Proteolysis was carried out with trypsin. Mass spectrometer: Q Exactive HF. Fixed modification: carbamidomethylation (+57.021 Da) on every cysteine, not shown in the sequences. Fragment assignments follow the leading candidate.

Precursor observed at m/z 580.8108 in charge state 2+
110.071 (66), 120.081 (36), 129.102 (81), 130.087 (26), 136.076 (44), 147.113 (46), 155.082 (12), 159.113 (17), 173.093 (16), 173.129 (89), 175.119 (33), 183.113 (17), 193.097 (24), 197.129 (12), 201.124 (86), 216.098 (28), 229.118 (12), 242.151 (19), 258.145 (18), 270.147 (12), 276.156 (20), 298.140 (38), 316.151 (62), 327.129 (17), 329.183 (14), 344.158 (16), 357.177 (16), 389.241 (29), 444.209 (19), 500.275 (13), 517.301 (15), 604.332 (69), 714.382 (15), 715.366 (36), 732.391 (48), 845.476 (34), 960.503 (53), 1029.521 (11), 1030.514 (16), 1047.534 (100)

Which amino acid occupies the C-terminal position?
It is lysine (K).

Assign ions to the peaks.
147.113: y1, 276.156: y2, 389.241: y3, 517.301: y4, 604.332: y5, 732.391: y6, 845.476: y7, 960.503: y8, 1047.534: y9, 201.124: b2, 316.151: b3, 129.102: y1-H2O, 130.087: y1-NH3, 258.145: y2-H2O, 500.275: y4-NH3, 714.382: y6-H2O, 715.366: y6-NH3, 1029.521: y9-H2O, 1030.514: y9-NH3, 183.113: b2-H2O, 298.140: b3-H2O, 173.129: a2, 216.098: QS internal, 229.118: DI internal, 242.151: IQ internal, 329.183: IQS internal, 344.158: QSQ internal, 357.177: DIQ internal, 444.209: SDIQ internal

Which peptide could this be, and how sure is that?
ISDIQSQLEK - near certain

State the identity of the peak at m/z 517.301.
m/z 517.301 represents y4, namely the last 4 residues (QLEK), charge 1+.

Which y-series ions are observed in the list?
y1, y2, y3, y4, y5, y6, y7, y8 and y9.

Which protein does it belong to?
ATP-dependent RNA helicase DDX18 (DDX18, Q9NVP1), residues 558 to 567.

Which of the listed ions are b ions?
b2 and b3.